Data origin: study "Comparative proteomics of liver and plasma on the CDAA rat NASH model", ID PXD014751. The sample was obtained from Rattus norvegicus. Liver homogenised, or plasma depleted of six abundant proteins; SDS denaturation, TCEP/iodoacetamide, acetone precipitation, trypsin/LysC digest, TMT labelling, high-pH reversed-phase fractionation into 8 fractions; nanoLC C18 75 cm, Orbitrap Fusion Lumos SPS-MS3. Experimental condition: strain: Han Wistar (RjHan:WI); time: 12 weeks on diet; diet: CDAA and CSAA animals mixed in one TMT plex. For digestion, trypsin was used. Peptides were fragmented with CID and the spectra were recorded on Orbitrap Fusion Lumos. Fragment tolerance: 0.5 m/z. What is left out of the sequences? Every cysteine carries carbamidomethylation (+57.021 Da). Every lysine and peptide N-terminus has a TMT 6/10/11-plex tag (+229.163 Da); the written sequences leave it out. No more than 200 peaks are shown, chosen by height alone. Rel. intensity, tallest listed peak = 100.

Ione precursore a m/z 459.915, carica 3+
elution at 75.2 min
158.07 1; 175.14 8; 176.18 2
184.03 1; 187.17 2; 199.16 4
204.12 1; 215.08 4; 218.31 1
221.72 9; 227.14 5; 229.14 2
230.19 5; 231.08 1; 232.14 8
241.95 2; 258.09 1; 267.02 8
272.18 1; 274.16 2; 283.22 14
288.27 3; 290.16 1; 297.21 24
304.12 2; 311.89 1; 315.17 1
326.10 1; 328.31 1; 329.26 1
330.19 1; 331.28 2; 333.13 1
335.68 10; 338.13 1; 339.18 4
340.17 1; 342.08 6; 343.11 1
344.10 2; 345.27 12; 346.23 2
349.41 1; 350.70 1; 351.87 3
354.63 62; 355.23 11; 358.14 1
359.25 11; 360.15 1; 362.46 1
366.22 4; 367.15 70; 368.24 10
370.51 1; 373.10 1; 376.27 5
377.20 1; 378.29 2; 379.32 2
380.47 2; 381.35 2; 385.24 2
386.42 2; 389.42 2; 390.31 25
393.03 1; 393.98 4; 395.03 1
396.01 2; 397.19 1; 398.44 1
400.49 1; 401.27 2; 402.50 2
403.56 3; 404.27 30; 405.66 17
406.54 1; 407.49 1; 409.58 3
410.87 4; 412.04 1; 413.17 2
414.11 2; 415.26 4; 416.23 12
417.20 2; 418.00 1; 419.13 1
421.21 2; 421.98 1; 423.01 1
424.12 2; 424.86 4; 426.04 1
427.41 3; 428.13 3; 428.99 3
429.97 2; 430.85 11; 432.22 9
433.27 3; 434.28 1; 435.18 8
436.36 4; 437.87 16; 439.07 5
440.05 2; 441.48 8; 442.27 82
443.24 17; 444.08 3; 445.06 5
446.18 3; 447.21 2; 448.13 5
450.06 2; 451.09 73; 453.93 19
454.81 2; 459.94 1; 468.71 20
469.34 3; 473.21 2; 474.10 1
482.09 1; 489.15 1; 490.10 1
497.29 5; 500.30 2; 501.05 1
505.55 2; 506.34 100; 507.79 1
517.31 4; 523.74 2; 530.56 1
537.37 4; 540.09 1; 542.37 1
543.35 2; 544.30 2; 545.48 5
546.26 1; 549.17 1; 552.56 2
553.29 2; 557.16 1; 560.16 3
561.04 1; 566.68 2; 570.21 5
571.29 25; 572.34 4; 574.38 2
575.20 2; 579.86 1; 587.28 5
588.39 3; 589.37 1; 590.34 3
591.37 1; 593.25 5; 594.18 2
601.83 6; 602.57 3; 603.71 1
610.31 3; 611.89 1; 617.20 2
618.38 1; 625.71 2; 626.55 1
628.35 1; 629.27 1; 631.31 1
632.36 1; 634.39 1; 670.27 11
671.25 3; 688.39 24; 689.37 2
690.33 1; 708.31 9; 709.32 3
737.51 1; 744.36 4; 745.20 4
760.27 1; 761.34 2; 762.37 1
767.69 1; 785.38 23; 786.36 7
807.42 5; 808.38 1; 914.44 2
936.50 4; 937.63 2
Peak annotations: 506.34 [y9²⁺], 442.27 [y4], 367.15 [b1], 354.63 [b4²⁺], 404.27 [b5²⁺], 571.29 [y5], 297.21 [b3²⁺], 785.38 [y7], 468.71 [b6²⁺], 453.93 [p-H2O³⁺], 443.24 [y4 iso1], 345.27 [y3], 670.27 [y6], 335.68 [y6²⁺], 368.24 [b1 iso1], 221.72 [y4²⁺], 708.31 [b4], 175.14 [y1], 786.36 [y7 iso1], 807.42 [b5], 593.25 [b3], 339.18 [a1], 572.34 [y5 iso1], 936.50 [b6], 709.32 [b4 iso1], 671.25 [y6 iso1], 937.63 [b6 iso1], 594.18 [b3 iso1], 808.38 [b5 iso1]
Candidate sequences:
1. HPEDVEPAVR, very strong
Molecular formula: C57[13C]4H97N16[15N]O19
Monoisotopic mass: 1376.7251 Da
Share of listed intensity explained: 50%
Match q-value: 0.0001
Protein: Aldo-keto reductase family 1 member A1 (Akr1a1, P51635)
Position in protein: 87-96
Neutral mass: 1376.723 Da